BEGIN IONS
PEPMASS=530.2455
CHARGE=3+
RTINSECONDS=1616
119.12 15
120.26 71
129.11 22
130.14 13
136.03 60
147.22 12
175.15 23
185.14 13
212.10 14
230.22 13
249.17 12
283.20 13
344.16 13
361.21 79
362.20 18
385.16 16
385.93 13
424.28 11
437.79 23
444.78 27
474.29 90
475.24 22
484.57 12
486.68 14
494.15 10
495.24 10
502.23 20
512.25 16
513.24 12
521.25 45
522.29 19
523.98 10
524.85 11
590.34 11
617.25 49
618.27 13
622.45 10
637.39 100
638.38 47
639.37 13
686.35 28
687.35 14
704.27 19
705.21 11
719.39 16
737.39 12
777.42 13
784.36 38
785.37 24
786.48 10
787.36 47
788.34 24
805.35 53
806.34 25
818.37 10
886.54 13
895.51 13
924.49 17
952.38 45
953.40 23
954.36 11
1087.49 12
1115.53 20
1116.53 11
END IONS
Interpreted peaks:
ion	m/z
y1+	175.15
y3+	361.21
y4+	474.29
y5+	637.39
y6+	784.36
y8++	486.68
y9+	1087.49
b4+	502.23
b5+	617.25
b6+	704.27
b7+	805.35
b8+	952.38
b9+	1115.53
b7-H2O+	787.36
a1+	129.11
imm(F)	120.26
imm(Y)	136.03
y3+ isotope	362.20
y4+ isotope	475.24
b5+ isotope	618.27
y5+ isotope	638.38
b6+ isotope	705.21
y6+ isotope	785.37
b7-H2O+ isotope	788.34
b7+ isotope	806.34
b8+ isotope	953.40
b9+ isotope	1116.53
What it could be:
- RQ[Deamidated]SEDSTFYLGER (confidence 0.95)
Modified residues: deamidation on Q2
Chemical formula: C67H101N19O26
Calculated monoisotopic mass: 1587.7165 Da
Precursor error: -1.2 ppm
Protein match: Ceruloplasmin (CP, P00450)
Residues whose order the peaks leave open: R1-E4, G11-E12

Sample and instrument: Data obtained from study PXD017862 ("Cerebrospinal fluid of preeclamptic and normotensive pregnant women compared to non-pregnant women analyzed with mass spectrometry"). The sample comes from Homo sapiens. Sample details: material: cerebrospinal fluid. Enzymatic digestion was performed using trypsin. Measured on Orbitrap Fusion Lumos (HCD). Expect fragment mass errors of up to 0.5 m/z.